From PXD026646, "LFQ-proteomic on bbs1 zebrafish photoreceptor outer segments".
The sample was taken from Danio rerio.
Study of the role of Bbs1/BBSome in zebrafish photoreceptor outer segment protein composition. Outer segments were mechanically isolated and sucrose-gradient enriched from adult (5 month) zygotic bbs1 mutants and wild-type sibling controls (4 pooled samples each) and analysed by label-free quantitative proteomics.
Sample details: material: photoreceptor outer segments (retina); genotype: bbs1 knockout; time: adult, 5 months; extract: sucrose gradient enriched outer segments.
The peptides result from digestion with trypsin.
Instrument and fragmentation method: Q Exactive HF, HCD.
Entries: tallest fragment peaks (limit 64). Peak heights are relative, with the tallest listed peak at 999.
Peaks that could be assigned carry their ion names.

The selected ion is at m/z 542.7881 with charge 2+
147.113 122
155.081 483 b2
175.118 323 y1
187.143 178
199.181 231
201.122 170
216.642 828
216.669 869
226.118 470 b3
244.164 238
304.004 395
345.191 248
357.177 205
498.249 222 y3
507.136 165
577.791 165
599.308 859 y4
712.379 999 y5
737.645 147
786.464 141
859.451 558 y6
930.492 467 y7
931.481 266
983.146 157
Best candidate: GPAFITWHR, probability 99%
Modified residues: none
Chemical formula: C52H73N15O11
Error: +0.2 ppm
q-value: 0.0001
From protein: L-dopachrome tautomerase (dct, A1L1Y0)
Protein positions: 209-217
Species: Danio rerio
Measured neutral mass: 1083.562 Da
Order not shown by the fragments: G1-P2, W7-H8